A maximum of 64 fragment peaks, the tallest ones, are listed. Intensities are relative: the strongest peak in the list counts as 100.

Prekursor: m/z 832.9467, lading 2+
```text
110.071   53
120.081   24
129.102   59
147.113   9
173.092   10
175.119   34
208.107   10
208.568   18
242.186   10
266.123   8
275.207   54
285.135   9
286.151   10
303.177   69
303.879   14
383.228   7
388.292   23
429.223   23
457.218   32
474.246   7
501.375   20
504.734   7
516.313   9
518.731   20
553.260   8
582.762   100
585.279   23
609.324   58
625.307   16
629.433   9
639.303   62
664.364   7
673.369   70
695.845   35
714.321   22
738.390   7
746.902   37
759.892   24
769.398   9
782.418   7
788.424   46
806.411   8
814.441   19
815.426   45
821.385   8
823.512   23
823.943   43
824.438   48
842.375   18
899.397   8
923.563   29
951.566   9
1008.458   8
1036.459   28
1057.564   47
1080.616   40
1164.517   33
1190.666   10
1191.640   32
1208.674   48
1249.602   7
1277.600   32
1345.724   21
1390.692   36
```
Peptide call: TAFHQEQGHQLLKK (0.99)
Elemental formula: C74H117N23O21; Mass error: -0.4 ppm; Share of listed intensity explained: 72%; Backbone bonds with an ion: 13 of 13; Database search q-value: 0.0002; Source protein: Thiopurine S-methyltransferase (TPMT, P51580); Residues: 38-51; Organism: Homo sapiens
Labelled peaks:
y1 +K 147.11
y2 +K 275.21
y3 +L 388.29
y4 +L 501.38
y5 +Q 629.43
y7 +GH 823.51
y8 +Q 951.57
y9 +E 1080.62
y10 +Q 1208.67
y11 +H 1345.72
y11(2+) 673.37
y12(2+) +F 746.90
y13(2+) +A 782.42
b2 +TA 173.09
b4 +FH 457.22
b5 +Q 585.28
b6 +E 714.32
b7 +Q 842.38
b8 +G 899.40
b9 +H 1036.46
b9(2+) 518.73
b10 +Q 1164.52
b10(2+) 582.76
b11 +L 1277.60
b11(2+) 639.30
b12 +L 1390.69
b12(2+) 695.85
b13(2+) +K 759.89
y1-H2O 129.10
y10-H2O 1190.67
y10-NH3 1191.64
y11-H2O(2+) 664.36
y12-NH3(2+) 738.39
a4 429.22
a9 1008.46
a11 1249.60
precursor-H2O(2+) 823.94
precursor-NH3(2+) 824.44
LK internal 242.19
HQ internal 266.12
FH internal 285.14
Imm-H 110.07
Imm-F 120.08

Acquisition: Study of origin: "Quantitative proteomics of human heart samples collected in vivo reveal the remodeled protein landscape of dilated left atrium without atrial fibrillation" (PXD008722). The material is from Homo sapiens. Sample conditions: material: right atrium biopsy; clinical group: mitral valve regurgitation; fraction: 1. Cleavage enzyme: trypsin. Note that the data were acquired on Q Exactive with HCD fragmentation.